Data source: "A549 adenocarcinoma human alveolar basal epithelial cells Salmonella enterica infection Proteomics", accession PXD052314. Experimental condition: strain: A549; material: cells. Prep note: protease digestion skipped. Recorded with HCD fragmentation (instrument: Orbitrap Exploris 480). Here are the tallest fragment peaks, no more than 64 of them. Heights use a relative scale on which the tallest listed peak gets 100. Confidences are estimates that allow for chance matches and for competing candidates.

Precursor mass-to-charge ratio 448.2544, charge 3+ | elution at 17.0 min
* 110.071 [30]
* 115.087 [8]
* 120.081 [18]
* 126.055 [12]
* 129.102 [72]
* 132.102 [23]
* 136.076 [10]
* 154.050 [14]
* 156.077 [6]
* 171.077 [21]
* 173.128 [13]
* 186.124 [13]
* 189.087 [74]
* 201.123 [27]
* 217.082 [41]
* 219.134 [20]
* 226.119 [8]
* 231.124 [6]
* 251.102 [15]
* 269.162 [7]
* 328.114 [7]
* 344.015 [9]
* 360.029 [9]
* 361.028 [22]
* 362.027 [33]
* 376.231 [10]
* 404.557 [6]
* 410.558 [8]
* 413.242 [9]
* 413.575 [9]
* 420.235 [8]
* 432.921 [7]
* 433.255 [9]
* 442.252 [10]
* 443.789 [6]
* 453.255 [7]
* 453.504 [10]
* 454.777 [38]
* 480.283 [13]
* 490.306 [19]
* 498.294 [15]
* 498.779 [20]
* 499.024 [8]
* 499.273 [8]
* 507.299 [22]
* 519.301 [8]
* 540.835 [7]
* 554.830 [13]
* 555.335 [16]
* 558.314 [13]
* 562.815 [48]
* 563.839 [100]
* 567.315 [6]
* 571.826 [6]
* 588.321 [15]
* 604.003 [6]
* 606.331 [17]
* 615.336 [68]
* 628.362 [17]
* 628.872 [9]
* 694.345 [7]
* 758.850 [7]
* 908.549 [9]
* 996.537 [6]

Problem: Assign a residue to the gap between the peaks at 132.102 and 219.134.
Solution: Taking the difference yields 87.032, in agreement with serine (S), residue mass 87.032.

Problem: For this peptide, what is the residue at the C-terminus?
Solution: L/I, that is, leucine or isoleucine.

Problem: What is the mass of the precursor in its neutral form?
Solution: 1341.741 Da = 3 × (m/z − 1.00728).

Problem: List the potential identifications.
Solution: SEFKRKYGKSL (confidence 99%)

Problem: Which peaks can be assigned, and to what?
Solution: 132.102 = y1, 219.134 = y2, 567.315 = y5, 490.306 = y8^2, 563.839 = y9^2, 376.231 = y9^3, 628.362 = y10^2, 217.082 = b2, 562.815 = b9^2, 606.331 = b10^2, 201.123 = y2-H2O, 554.830 = y9-H2O^2, 189.087 = a2, 442.252 = precursor-H2O^3, 186.124 = internal-GK, 120.081 = imm F, 136.076 = imm Y, 555.335 = y9-H2O^2+i